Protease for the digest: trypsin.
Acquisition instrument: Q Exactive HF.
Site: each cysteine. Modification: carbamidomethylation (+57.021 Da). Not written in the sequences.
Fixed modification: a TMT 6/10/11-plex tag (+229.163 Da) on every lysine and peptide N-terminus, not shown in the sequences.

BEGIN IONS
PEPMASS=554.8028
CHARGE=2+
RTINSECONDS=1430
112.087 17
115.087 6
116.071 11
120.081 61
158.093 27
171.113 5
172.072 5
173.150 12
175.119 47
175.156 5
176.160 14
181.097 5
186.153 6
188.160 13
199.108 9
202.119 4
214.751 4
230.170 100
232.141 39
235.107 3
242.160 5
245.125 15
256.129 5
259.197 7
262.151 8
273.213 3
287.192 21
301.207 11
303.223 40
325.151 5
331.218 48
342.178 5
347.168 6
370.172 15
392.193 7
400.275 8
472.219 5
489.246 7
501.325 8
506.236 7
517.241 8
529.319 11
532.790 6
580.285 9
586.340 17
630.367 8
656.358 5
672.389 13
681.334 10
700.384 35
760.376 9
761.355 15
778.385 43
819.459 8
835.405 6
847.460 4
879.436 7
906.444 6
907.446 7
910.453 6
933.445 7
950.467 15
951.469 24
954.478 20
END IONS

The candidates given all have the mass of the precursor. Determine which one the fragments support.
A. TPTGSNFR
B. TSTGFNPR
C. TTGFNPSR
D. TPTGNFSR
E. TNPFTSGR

Choose D, TPTGNFSR. Counting the matched b and y ions gives 7 for A, 3 for B, 5 for C, 10 for D and 4 for E.

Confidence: confident
Fragment assignments: 230.170 whole tag | 120.081 immonium F | 331.218 b1 | 175.119 y1 | 778.385 y7 | 303.223 a1 | 700.384 b5 | 158.093 y1-NH3 | 586.340 b4 | 112.087 immonium R-NH3 | 370.172 int PTGN | 245.125 y2-NH3 | 761.355 y7-NH3 | 672.389 a5 | 529.319 b3 | 681.334 y6 | 199.108 int PT | 760.376 y7-H2O | 580.285 y5 | 517.241 int PTGNF | 262.151 y2 | 819.459 a6 | 400.275 a2 | 501.325 a3 | 506.236 y4-NH3 | 392.193 y3-NH3 | 171.113 int PT-CO | 172.072 int GN | 256.129 int PTG | 181.097 int PT-H2O | 847.460 b6 | 235.107 int FS